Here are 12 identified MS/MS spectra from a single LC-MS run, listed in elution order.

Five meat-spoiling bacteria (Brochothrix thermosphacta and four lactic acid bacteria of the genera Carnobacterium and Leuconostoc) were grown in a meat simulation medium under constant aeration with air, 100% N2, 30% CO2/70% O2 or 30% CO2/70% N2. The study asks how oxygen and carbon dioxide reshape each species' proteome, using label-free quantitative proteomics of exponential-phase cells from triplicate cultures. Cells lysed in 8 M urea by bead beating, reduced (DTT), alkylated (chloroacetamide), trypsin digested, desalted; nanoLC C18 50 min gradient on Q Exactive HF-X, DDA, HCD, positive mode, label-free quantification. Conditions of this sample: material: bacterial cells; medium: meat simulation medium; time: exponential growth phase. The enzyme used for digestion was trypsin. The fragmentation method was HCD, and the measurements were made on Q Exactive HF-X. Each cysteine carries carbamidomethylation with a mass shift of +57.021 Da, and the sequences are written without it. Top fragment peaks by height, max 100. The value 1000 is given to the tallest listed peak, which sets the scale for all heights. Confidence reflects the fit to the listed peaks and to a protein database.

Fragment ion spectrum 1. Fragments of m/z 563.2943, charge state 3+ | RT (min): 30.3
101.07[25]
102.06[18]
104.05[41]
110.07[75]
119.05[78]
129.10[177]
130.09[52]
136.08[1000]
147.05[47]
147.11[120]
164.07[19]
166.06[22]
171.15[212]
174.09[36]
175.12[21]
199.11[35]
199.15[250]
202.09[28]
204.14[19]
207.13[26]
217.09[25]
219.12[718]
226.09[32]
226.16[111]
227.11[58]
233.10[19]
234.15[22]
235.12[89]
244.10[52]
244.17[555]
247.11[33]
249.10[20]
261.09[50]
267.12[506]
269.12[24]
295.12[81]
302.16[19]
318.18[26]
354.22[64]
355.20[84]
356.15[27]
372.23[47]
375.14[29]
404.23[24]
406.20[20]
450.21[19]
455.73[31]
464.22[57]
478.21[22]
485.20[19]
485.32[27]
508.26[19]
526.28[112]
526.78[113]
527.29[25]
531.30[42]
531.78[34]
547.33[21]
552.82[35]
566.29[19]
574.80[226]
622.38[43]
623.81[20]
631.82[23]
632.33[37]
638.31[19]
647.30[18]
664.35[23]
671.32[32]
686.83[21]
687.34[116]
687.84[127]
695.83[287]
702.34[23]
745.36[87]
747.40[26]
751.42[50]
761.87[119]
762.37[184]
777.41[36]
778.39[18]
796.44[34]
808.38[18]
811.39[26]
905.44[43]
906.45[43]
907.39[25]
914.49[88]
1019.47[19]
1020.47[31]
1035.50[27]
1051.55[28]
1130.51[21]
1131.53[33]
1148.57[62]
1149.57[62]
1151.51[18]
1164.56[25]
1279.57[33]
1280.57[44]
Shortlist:
1. VVVPEEEETETKNGK - 0.99
Observed mass: 1686.861 Da; Residues whose order the peaks leave open: E7-E10, T11-K12
Identified fragments: 102.06 = imm(E); 129.10 = y1-H2O; 130.09 = y1-NH3; 147.11 = y1; 171.15 = a2; 199.15 = b2; 204.14 = y2; 318.18 = y3; 464.22 = y12 3+; 547.33 = y5; 647.30 = y11 2+; 686.83 = y12-H2O 2+; 695.83 = y12 2+; 745.36 = y13 2+; 762.37 = b14-H2O 2+; 1035.50 = y9; 1164.56 = y10
Probably mixed in: YMENPHYEHIQPK, charge 3, m/z 562.60; its peaks: 244.17 = y2; 295.12 = b2; 372.23 = y3; 485.32 = y4; 751.42 = y6; 914.49 = y7; 1051.55 = y8

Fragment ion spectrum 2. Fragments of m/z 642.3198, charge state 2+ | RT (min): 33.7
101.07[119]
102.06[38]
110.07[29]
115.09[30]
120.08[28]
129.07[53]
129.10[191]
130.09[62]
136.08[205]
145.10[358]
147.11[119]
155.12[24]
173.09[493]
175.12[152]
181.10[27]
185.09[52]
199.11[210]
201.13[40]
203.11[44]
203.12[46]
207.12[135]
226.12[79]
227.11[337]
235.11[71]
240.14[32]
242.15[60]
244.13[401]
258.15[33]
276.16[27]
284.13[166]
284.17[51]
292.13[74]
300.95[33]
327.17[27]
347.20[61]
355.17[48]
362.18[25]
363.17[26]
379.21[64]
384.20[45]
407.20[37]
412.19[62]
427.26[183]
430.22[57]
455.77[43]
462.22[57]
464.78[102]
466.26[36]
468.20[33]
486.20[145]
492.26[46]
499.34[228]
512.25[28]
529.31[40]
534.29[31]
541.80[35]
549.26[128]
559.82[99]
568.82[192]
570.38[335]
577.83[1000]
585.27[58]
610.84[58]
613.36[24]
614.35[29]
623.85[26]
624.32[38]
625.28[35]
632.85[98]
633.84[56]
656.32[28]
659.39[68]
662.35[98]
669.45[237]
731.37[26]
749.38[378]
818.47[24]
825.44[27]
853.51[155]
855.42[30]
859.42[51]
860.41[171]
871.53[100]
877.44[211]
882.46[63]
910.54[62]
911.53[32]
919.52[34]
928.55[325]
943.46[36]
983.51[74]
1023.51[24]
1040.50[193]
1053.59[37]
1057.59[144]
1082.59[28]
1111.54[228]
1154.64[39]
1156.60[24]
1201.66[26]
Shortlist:
1. TAAYQGLSDTEK - 0.90
Protein: ABC-2 type transporter transmembrane domain-containing protein (CKN69_05755, A0A5F0MF12); Location: 353-364; Species: Carnobacterium divergens; Observed mass: 1282.625 Da; Residues whose order the peaks leave open: T1-A2, G6-T10
Identified fragments: 101.07 = imm(Q); 102.06 = imm(E); 129.10 = y1-H2O; 130.09 = y1-NH3; 136.08 = imm(Y); 145.10 = a2; 147.11 = y1; 173.09 = b2; 226.12 = b3-H2O; 244.13 = b3; 258.15 = y2-H2O; 276.16 = y2; 379.21 = a4; 407.20 = b4; 430.22 = y8-H2O 2+; 731.37 = y7-H2O; 749.38 = y7; 859.42 = y8-H2O; 860.41 = y8-NH3; 877.44 = y8; 1040.50 = y9; 1111.54 = y10

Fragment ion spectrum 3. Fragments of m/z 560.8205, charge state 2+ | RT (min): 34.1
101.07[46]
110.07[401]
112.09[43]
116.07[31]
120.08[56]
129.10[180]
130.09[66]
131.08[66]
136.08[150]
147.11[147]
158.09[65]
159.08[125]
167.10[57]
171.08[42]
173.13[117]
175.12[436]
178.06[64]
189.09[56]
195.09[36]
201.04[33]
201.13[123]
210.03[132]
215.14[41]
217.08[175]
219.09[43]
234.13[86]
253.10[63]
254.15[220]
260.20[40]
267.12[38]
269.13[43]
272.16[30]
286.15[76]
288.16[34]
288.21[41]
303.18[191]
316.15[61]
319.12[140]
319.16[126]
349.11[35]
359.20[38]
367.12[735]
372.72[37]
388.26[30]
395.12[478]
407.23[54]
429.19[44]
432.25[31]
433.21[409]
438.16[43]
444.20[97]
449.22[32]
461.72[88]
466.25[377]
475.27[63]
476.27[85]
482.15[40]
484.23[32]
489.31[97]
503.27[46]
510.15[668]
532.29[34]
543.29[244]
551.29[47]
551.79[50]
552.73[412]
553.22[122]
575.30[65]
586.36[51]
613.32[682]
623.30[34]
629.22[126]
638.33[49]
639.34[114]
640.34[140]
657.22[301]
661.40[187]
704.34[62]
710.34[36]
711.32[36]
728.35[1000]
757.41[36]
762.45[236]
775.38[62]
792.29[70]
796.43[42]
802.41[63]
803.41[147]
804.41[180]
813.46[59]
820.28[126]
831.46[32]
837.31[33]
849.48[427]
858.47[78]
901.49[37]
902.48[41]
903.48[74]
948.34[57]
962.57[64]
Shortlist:
1. ASLSTTATQIK - 0.90
Protein: Murein transglycosylase (CKN69_07065, A0A7Z8CYL9); Location: 67-77; Species: Carnobacterium divergens; Observed mass: 1119.626 Da; Residues whose order the peaks leave open: A1-S2, T6-A7
Identified fragments: 101.07 = imm(Q); 129.10 = y1-H2O; 130.09 = y1-NH3; 131.08 = a2; 147.11 = y1; 159.08 = b2; 254.15 = b3-H2O; 260.20 = y2; 272.16 = b3; 359.20 = b4; 372.72 = y7-H2O 2+; 388.26 = y3; 489.31 = y4; 543.29 = b6-H2O; 661.40 = y6; 762.45 = y7; 831.46 = y8-H2O; 849.48 = y8; 962.57 = y9

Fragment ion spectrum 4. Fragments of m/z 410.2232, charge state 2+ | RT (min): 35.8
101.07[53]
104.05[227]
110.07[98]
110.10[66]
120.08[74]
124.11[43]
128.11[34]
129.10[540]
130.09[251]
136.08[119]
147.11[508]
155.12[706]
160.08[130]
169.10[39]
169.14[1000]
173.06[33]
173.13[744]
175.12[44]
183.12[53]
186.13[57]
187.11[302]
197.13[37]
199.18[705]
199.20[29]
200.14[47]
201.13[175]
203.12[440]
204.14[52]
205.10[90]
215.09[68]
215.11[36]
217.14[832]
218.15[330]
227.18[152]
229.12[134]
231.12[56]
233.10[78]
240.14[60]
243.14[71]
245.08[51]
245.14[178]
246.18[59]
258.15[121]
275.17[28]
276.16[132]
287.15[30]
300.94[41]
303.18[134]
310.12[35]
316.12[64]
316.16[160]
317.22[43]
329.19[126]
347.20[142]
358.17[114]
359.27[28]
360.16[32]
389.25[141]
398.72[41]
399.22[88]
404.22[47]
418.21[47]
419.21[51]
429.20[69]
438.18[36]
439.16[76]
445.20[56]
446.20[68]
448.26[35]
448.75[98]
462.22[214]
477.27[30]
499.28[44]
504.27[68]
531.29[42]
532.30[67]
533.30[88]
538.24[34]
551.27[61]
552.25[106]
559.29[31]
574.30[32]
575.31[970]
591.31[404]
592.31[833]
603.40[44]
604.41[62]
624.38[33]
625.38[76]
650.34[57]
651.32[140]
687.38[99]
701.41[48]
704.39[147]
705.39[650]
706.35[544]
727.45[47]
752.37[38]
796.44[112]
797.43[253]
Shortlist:
1. LMLDEAK - 0.98
Observed mass: 818.432 Da; Residues whose order the peaks leave open: none
Identified fragments: 104.05 = imm(M); 129.10 = y1-H2O; 130.09 = y1-NH3; 147.11 = y1; 200.14 = y2-H2O; 201.13 = y2-NH3; 217.14 = a2; 218.15 = y2; 245.14 = b2; 316.12 = internal-DEA; 329.19 = y3-H2O; 347.20 = y3; 358.17 = internal-LDE; 360.16 = internal-MLD; 445.20 = y4-NH3; 462.22 = y4; 575.31 = y5; 706.35 = y6

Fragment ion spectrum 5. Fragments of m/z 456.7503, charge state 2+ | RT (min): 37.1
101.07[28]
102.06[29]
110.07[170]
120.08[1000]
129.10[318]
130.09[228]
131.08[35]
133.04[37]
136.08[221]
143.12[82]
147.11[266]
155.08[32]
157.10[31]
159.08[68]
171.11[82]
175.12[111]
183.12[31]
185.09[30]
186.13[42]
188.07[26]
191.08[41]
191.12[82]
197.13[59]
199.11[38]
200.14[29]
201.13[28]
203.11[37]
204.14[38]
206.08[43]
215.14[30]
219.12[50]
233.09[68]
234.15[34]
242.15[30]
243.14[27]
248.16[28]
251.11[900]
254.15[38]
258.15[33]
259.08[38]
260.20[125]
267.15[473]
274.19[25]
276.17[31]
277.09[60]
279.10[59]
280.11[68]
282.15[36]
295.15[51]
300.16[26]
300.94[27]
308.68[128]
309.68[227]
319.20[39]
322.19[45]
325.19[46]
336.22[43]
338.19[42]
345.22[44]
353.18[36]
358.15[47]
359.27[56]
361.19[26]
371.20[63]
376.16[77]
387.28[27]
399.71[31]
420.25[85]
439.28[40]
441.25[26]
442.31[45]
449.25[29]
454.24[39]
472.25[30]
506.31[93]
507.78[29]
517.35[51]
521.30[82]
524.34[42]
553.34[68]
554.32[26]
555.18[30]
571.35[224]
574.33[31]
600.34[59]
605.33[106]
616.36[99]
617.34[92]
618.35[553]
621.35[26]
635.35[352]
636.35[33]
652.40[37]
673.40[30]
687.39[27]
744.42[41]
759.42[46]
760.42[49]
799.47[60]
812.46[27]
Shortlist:
1. FFPTTATK - 0.99
Observed mass: 911.486 Da; Residues whose order the peaks leave open: none
Identified fragments: 120.08 = imm(F); 129.10 = y1-H2O; 130.09 = y1-NH3; 147.11 = y1; 248.16 = y2; 267.15 = a2; 282.15 = internal-PTT-H2O; 295.15 = b2; 300.16 = internal-PTT; 309.68 = y6 2+; 319.20 = y3; 371.20 = internal-PTTA; 420.25 = y4; 472.25 = internal-PTTAT; 521.30 = y5; 600.34 = y6-H2O; 618.35 = y6
Probably mixed in: DYEM(+15.99)VLK, charge 2, m/z 457.23; its peaks: 260.20 = y2; 279.10 = b2; 359.27 = y3; 506.31 = y4; 555.18 = b4; 635.35 = y5

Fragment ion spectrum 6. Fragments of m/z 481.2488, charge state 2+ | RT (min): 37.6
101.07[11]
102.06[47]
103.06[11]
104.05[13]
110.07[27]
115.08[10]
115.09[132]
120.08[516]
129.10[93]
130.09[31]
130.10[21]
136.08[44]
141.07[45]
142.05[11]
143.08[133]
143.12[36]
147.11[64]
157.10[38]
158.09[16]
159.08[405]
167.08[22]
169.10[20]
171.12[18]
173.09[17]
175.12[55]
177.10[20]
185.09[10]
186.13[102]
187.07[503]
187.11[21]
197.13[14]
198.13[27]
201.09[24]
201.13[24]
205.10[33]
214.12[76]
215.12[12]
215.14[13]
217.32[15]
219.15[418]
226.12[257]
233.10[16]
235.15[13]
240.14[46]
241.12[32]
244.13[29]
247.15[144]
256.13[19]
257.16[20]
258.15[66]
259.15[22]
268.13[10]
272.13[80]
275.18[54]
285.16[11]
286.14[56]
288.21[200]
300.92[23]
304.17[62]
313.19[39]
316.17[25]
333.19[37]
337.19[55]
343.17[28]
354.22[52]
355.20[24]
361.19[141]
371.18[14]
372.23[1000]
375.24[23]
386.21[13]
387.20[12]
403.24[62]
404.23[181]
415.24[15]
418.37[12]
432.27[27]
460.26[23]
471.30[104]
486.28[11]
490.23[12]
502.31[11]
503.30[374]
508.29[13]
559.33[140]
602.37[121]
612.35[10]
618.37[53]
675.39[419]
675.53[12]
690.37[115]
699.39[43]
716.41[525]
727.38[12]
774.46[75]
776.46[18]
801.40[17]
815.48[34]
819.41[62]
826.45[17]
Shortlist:
1. AAEMGVDIR - 0.90
Observed mass: 960.483 Da; Residues whose order the peaks leave open: none
Identified fragments: 102.06 = imm(E); 104.05 = imm(M); 115.09 = a2; 143.08 = b2; 158.09 = y1-NH3; 175.12 = y1; 244.13 = a3; 272.13 = b3; 288.21 = y2; 386.21 = y3-NH3; 403.24 = y3; 502.31 = y4; 559.33 = y5; 690.37 = y6; 801.40 = y7-H2O; 819.41 = y7
Probably mixed in: FVNVVATGR, charge 2, m/z 481.78; its peaks: 247.15 = b2; 333.19 = y3; 361.19 = b3; 404.23 = y4; 460.26 = b4; 503.30 = y5; 602.37 = y6; 716.41 = y7

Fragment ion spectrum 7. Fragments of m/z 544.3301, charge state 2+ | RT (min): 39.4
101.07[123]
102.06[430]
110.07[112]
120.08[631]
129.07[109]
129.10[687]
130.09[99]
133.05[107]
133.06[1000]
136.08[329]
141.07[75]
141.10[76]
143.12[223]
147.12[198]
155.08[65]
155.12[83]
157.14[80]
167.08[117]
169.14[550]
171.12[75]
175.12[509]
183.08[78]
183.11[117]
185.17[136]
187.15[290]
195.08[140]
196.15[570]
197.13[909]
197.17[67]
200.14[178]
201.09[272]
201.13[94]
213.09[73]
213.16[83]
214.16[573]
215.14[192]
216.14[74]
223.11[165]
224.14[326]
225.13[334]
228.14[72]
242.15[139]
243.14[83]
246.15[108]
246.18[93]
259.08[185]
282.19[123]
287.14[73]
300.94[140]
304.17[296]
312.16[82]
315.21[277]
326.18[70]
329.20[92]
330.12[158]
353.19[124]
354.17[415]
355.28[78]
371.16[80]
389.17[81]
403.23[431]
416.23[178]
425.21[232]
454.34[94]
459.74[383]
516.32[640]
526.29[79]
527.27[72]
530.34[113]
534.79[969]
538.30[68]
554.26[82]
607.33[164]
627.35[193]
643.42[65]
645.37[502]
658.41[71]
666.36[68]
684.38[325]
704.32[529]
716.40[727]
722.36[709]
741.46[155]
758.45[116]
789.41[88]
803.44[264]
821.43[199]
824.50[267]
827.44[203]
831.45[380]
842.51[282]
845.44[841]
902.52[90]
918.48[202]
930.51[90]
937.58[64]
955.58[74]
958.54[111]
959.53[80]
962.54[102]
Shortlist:
1. KILVSAETIN - 0.90
Protein: DUF951 domain-containing protein (CKN69_02370, A0A2R8A433); Location: 54-63; Species: Carnobacterium divergens; Observed mass: 1086.646 Da; Residues whose order the peaks leave open: S5-E7
Identified fragments: 102.06 = imm(E); 133.06 = y1; 228.14 = y2-H2O; 246.15 = y2; 355.28 = b3; 454.34 = b4; 741.46 = b7; 824.50 = b8-H2O; 842.51 = b8; 937.58 = b9-H2O; 955.58 = b9; 959.53 = y9
Probably mixed in: QLEAELVER, charge 2, m/z 543.80; its peaks: 175.12 = y1; 242.15 = b2; 304.17 = y2; 403.23 = y3; 516.32 = y4; 645.37 = y5; 716.40 = y6; 845.44 = y7

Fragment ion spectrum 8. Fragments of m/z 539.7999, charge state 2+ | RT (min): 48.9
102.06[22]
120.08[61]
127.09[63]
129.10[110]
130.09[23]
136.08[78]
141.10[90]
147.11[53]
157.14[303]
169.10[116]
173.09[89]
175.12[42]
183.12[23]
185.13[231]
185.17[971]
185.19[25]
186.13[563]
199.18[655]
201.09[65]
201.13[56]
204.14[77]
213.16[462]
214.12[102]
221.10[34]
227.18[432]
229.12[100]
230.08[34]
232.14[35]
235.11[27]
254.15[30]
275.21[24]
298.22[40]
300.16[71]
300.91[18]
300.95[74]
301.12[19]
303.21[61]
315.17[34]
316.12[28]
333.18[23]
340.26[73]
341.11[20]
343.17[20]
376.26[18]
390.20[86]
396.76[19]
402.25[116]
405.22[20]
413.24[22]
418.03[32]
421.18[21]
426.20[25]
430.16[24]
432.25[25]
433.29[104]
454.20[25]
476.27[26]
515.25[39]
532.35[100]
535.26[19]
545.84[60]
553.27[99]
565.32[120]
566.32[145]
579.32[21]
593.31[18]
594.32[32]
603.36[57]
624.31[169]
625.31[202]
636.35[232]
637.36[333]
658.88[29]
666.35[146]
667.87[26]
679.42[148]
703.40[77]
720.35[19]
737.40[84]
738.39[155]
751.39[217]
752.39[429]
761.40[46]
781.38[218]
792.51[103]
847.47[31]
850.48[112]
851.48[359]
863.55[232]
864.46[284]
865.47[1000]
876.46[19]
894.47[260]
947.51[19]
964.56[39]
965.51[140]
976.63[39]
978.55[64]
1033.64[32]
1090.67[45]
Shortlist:
1. LALDSFEGVK - 0.90
Observed mass: 1077.585 Da; Residues whose order the peaks leave open: G8-V9
Identified fragments: 102.06 = imm(E); 120.08 = imm(F); 129.10 = y1-H2O; 130.09 = y1-NH3; 147.11 = y1; 157.14 = a2; 185.13 = b2; 298.22 = b3; 303.21 = y3; 413.24 = b4; 432.25 = y4; 579.32 = y5; 666.35 = y6; 781.38 = y7; 876.46 = y8-H2O; 894.47 = y8; 965.51 = y9
Probably mixed in: IILIAYGEGK, charge 2, m/z 538.83; its peaks: 204.14 = y2; 227.18 = b2; 333.18 = y3; 340.26 = b3; 390.20 = y4; 553.27 = y5; 624.31 = y6; 737.40 = y7; 850.48 = y8

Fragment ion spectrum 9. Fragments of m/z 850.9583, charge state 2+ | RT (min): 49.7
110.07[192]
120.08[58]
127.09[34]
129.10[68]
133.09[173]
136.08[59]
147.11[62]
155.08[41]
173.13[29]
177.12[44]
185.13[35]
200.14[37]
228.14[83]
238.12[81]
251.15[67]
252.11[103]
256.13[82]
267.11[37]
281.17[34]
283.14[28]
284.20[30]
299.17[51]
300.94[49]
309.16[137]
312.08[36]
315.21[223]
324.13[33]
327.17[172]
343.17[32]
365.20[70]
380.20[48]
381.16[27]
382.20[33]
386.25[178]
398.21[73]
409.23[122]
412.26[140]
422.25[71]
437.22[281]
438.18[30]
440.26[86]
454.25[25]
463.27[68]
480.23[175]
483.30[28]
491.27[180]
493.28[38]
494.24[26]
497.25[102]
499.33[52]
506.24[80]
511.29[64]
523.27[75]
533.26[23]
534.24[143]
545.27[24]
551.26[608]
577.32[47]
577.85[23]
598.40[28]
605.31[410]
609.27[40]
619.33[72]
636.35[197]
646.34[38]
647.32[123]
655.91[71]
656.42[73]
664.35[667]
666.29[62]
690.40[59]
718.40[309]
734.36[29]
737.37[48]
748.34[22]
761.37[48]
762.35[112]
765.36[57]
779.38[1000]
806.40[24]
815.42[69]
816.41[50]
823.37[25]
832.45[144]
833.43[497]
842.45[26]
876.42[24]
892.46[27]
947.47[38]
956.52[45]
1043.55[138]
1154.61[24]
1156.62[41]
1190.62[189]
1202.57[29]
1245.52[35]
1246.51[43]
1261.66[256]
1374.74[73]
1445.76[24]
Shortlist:
1. GPTAIAFSNEDVIAPAK - 0.99
Protein: Large ribosomal subunit protein uL10 (rplJ, A0A2R7ZTL2); Location: 79-95; Species: Carnobacterium divergens; Observed mass: 1699.902 Da; Residues whose order the peaks leave open: G1-P2, N9-D11, P15-A16
Identified fragments: 120.08 = imm(F); 127.09 = a2; 129.10 = y1-H2O; 147.11 = y1; 155.08 = b2; 200.14 = y2-H2O; 228.14 = a3; 238.12 = b3-H2O; 256.13 = b3; 284.20 = internal-VIA; 299.17 = a4; 309.16 = b4-H2O; 315.21 = y3; 327.17 = b4; 386.25 = y4; 412.26 = a5; 422.25 = b5-H2O; 440.26 = b5; 483.30 = a6; 493.28 = b6-H2O; 499.33 = y5; 511.29 = b6; 598.40 = y6; 842.45 = prec-NH3 2+; 956.52 = y9; 1043.55 = y10; 1190.62 = y11; 1261.66 = y12; 1374.74 = y13

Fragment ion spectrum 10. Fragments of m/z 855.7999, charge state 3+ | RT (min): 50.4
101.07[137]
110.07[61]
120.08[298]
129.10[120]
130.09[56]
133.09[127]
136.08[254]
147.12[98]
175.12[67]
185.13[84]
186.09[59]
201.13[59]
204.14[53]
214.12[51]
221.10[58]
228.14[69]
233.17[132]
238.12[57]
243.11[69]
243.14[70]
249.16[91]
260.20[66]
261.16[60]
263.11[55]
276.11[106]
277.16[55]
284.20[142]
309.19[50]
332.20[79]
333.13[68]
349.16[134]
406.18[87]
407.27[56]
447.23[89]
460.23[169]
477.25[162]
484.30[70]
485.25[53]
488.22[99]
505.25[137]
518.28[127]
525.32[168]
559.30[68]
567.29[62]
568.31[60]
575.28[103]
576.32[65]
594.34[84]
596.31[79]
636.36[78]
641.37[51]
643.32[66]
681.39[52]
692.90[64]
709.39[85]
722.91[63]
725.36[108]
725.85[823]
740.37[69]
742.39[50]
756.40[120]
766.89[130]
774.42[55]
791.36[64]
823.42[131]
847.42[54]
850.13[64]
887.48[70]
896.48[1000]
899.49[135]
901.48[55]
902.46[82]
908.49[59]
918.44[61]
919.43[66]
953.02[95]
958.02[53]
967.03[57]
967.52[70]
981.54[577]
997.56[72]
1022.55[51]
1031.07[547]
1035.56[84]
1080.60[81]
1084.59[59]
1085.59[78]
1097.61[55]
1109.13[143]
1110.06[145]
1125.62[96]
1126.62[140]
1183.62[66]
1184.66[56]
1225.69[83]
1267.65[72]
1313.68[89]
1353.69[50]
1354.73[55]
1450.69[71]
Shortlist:
1. YGQGVVGLPGGCFLGPRPIDQHIK - 0.90
Protein: UDP-N-acetylglucosamine 1-carboxyvinyltransferase (murA, A0AAW8RAK4); Location: 105-128; Species: Carnobacterium divergens; Observed mass: 2564.378 Da; Residues whose order the peaks leave open: Y1-G2, P9-D20, Q21-H22
Identified fragments: 101.07 = imm(Q); 110.07 = imm(H); 120.08 = imm(F); 129.10 = y1-H2O; 130.09 = y1-NH3; 136.08 = imm(Y); 147.12 = y1; 221.10 = b2; 243.11 = internal-GQG; 260.20 = y2; 349.16 = b3; 406.18 = b4; 477.25 = a5; 488.22 = b5-NH3; 505.25 = b5; 525.32 = y4; 774.42 = b8; 887.48 = y16-H2O 2+; 896.48 = y16 2+; 953.02 = y17 2+; 967.52 = b11-H2O; 981.54 = y18 2+; 1031.07 = y19 2+; 1080.60 = y20 2+; 1109.13 = y21 2+

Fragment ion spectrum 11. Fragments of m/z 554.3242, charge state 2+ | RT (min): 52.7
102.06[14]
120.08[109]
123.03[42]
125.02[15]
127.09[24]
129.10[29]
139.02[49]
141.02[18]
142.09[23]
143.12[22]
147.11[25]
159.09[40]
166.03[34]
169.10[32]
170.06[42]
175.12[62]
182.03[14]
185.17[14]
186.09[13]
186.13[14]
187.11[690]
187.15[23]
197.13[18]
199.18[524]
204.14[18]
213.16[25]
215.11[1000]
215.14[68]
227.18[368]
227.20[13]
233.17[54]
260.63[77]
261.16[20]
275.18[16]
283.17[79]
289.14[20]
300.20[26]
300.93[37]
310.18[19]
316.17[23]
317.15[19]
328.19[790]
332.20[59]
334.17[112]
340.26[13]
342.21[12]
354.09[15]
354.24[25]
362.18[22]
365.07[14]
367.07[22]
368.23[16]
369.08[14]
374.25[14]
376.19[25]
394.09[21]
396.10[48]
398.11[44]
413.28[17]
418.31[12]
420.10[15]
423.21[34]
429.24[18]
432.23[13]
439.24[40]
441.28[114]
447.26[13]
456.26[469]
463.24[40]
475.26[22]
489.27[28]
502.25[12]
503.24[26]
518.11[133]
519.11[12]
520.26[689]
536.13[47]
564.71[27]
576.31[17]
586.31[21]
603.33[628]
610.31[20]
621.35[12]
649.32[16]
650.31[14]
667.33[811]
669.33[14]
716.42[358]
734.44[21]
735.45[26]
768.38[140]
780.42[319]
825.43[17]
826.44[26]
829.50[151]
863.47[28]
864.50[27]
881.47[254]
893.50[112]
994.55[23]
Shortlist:
1. IILTGFMGAGK - 0.99
Observed mass: 1106.634 Da; Residues whose order the peaks leave open: none
Identified fragments: 120.08 = imm(F); 129.10 = y1-H2O; 147.11 = y1; 186.09 = internal-GAG; 186.13 = y2-H2O; 187.11 = y2-NH3; 199.18 = a2; 204.14 = y2; 227.18 = b2; 275.18 = y3; 332.20 = y4; 334.17 = y7 2+; 340.26 = b3; 432.23 = y9-H2O 2+; 463.24 = y5; 489.27 = y10-NH3 2+; 610.31 = y6; 650.31 = y7-NH3; 667.33 = y7; 768.38 = y8; 881.47 = y9; 994.55 = y10
Probably mixed in: DVLLFPTM(+15.99)R, charge 2, m/z 554.30; its peaks: 175.12 = y1; 215.11 = b2; 328.19 = b3; 423.21 = y3; 441.28 = b4; 520.26 = y4; 780.42 = y6; 893.50 = y7

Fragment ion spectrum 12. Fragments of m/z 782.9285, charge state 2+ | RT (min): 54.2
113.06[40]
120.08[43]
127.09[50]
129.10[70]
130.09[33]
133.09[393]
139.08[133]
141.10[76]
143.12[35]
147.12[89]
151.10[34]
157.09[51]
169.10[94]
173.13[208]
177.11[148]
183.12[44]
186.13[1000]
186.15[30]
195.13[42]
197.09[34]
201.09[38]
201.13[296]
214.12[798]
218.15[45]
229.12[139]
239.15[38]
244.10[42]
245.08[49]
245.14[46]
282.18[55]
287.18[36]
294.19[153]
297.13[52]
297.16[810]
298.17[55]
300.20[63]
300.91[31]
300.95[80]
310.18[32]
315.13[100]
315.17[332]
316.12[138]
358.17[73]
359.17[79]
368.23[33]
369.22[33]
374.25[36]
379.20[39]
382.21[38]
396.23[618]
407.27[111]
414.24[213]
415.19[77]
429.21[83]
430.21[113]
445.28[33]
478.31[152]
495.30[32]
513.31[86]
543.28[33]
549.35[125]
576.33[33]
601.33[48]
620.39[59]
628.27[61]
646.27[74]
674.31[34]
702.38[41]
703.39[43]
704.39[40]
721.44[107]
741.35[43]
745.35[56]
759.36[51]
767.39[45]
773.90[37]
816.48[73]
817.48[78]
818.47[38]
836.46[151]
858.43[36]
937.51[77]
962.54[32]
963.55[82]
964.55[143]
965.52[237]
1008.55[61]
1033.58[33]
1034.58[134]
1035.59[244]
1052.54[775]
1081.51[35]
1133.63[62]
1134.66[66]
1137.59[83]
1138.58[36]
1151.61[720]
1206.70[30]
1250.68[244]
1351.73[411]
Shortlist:
1. NVTVVSEDTAAALFK - 0.99
Protein: ABC transporter permease (CKN69_05960, A0A5F0MUJ3); Location: 148-162; Species: Carnobacterium divergens; Observed mass: 1563.842 Da; Residues whose order the peaks leave open: N1-V2, S6-E7
Identified fragments: 120.08 = imm(F); 129.10 = y1-H2O; 130.09 = y1-NH3; 147.12 = y1; 173.13 = internal-VT-CO; 183.12 = internal-VT-H2O; 186.13 = a2; 197.09 = b2-NH3; 201.13 = internal-VT; 214.12 = b2; 245.08 = internal-ED; 282.18 = internal-VTV-H2O; 287.18 = a3; 294.19 = y2; 297.16 = b3-H2O; 300.20 = internal-VTV; 315.17 = b3; 396.23 = b4-H2O; 407.27 = y3; 414.24 = b4; 478.31 = y4; 495.30 = b5-H2O; 513.31 = b5; 549.35 = y5; 620.39 = y6; 721.44 = y7; 836.46 = y8; 1052.54 = y10; 1151.61 = y11; 1250.68 = y12; 1351.73 = y13
Probably mixed in: ENAIEAGLGDSITFK, charge 2, m/z 782.91; its peaks: 244.10 = b2; 315.13 = b3; 937.51 = y9; 1008.55 = y10; 1137.59 = y11